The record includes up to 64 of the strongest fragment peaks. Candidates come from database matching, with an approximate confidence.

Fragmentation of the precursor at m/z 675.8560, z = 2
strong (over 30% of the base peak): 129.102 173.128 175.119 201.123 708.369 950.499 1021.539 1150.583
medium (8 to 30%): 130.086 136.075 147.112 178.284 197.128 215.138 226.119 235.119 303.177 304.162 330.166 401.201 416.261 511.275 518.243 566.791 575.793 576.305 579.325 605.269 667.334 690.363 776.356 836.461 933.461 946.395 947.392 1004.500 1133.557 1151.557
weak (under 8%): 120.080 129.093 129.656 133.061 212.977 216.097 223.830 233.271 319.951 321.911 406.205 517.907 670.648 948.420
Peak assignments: {"a2": 173.13, "y9": 1150.58, "y8": 1021.54, "b2": 201.12, "y5": 708.37, "y7": 950.50, "y1": 175.12, "y9-H2O++": 566.79, "y9++": 575.79, "y4": 579.33, "y6": 836.46, "precursor-NH3++": 667.33, "y9-NH3": 1133.56, "b3": 330.17, "immonium Y": 136.08, "y2": 303.18, "y3": 416.26, "b4": 401.20, "y5-H2O": 690.36, "y8++": 511.28}
Plausible peptides:
1. SIEANKEYLQR, 0.99
Mods: none | Formula: C58H95N17O20 | Calculated mass: 1349.6939 Da | Explained intensity: 59% | Cleavages seen: 9 of 10 | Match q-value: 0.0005 | Observed mass: 1349.697 Da | Order not fixed by the main ion series: S1-I2

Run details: Enzyme used for proteolysis: trypsin. Note that the instrument was Orbitrap Fusion Lumos.